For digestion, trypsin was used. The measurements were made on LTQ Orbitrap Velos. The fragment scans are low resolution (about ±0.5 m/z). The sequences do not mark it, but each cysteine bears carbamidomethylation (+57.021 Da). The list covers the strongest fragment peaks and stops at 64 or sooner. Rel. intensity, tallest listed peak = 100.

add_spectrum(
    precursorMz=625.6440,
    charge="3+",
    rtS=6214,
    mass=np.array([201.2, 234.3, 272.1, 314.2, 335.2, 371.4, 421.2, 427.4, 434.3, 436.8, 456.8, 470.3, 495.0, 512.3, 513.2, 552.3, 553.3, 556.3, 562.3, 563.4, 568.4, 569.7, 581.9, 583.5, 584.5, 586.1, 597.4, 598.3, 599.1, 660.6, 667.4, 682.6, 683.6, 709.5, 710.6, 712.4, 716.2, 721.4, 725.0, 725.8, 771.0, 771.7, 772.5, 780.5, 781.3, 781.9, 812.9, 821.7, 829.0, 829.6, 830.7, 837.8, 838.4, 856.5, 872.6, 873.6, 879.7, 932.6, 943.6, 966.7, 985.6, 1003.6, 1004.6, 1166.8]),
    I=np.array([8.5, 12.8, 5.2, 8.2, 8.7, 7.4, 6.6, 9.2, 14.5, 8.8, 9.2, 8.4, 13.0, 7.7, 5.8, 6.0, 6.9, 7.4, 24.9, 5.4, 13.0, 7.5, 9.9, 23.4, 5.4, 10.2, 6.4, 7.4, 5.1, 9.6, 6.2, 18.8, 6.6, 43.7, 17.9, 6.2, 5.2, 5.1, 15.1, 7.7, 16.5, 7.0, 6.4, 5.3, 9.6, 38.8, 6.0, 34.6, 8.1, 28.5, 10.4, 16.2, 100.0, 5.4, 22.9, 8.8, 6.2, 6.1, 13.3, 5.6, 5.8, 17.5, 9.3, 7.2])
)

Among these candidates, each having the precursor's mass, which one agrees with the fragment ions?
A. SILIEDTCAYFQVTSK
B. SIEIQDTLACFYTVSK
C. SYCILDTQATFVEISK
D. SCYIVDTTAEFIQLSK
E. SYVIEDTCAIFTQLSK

A, that is, SILIEDTCAYFQVTSK.

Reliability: 0.99
Identified fragments:
b2	201.2
y2	234.3
b3	314.2
y3	335.2
b4	427.4
y4	434.3
y7^2	436.8
y9^2	552.3
b5	556.3
y5	562.3
y5 iso1	563.4
y11^2	660.6
y6	709.5
y6 iso1	710.6
b12-18^2	712.4
b12^2	721.4
y12^2	725.0
b13^2	771.0
y13^2	781.3
b14^2	821.7
y14-18^2	829.0
y7	872.6
y7 iso1	873.6
b8	932.6
y8	943.6
b9-18	985.6
b9	1003.6
b9 iso1	1004.6
b10	1166.8